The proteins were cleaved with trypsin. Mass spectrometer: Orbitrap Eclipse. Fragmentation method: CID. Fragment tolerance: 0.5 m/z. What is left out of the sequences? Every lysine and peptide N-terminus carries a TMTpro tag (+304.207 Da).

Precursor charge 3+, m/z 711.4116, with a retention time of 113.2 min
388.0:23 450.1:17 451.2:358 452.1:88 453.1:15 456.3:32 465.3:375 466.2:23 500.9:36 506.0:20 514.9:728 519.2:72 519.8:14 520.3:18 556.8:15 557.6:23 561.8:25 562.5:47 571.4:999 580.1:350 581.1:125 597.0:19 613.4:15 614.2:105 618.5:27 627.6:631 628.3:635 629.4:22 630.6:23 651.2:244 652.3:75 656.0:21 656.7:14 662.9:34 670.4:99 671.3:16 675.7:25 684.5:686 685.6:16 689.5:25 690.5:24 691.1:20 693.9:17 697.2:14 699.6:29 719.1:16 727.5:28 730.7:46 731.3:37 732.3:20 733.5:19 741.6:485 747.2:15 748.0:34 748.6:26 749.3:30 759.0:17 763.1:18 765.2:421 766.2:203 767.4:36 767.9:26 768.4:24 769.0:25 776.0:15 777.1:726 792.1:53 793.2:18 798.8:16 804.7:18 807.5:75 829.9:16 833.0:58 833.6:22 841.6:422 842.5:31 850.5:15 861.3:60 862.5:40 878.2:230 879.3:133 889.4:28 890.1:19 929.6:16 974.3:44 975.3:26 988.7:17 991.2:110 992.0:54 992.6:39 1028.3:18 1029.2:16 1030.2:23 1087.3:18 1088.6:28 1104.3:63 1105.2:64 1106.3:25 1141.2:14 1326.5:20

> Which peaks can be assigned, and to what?
y1 (451.2); y1 13C (452.1); b6++ (465.3); b7++ (514.9); b2 (519.2); b8++ (571.4); y2 (580.1); y2 13C (581.1); b9++ (628.3); y3 (651.2); y3 13C (652.3); b10++ (684.5); b11++ (741.6); y4 (765.2); y4 13C (766.2); b12++ (777.1); b5 (792.1); b5 13C (793.2); b13++ (841.6); y5-NH3 (861.3); y5 (878.2); y5 13C (879.3); y6-NH3 (974.3); y6-NH3 13C (975.3); y6 (991.2); y6 13C (992.0)

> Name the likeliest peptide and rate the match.
- VDTGDHVIIINAEK (99%)